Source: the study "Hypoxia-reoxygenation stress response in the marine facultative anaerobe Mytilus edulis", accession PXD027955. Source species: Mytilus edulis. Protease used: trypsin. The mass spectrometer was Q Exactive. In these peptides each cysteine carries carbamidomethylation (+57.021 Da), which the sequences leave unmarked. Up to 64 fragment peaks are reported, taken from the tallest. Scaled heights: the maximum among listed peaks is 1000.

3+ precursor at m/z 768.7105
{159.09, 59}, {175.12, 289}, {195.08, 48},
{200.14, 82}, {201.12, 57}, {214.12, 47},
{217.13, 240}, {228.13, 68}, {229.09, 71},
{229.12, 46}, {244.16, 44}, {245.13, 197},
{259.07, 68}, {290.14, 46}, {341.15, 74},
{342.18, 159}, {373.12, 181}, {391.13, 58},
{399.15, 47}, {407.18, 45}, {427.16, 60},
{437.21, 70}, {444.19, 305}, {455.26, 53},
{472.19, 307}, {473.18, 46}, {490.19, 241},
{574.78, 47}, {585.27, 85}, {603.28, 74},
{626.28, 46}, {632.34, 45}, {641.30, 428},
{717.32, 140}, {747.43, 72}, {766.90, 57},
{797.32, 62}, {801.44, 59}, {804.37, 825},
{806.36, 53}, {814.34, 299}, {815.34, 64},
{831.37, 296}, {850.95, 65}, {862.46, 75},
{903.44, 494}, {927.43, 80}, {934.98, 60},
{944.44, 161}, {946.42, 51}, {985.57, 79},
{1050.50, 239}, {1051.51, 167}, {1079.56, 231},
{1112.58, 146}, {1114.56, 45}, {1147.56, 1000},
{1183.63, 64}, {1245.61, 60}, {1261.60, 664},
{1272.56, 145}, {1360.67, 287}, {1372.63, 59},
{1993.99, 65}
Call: EM(ox)NVINNIVNPFVYGFFDR (confident)
PTMs: oxidation on M2; Monoisotopic mass: 2303.1045 Da; Mass error: +2.2 ppm; Matched intensity: 73%; Cleavages seen: 15 of 18; Source protein: CCKAR (MEDL_63944, A0A8S3VFB1); Location: 353-371; Organism: Mytilus edulis; Measured neutral mass: 2303.110 Da; Order not fixed by the main ion series: E1-N3, G15-F16
Fragment annotation: 175.12 = y1+, 200.14 = int(IN-CO), 214.12 = int(NV), 217.13 = int(PF-CO), 228.13 = int(IN), 229.09 = int(NN), 245.13 = int(PF), 259.07 = b2-H2O+, 290.14 = y2+, 342.18 = int(INN), 373.12 = b3-H2O+, 391.13 = b3+, 437.21 = y3+, 455.26 = int(INNI), 472.19 = b4-H2O+, 490.19 = b4+, 585.27 = b5-H2O+, 603.28 = b5+, 641.30 = y5+, 717.32 = b6+, 804.37 = y6+, 814.34 = b7-NH3+, 831.37 = b7+, 903.44 = y7+, 927.43 = b8-NH3+, 944.44 = b8+, 1050.50 = y8+, 1147.56 = y9+, 1261.60 = y10+, 1360.67 = y11+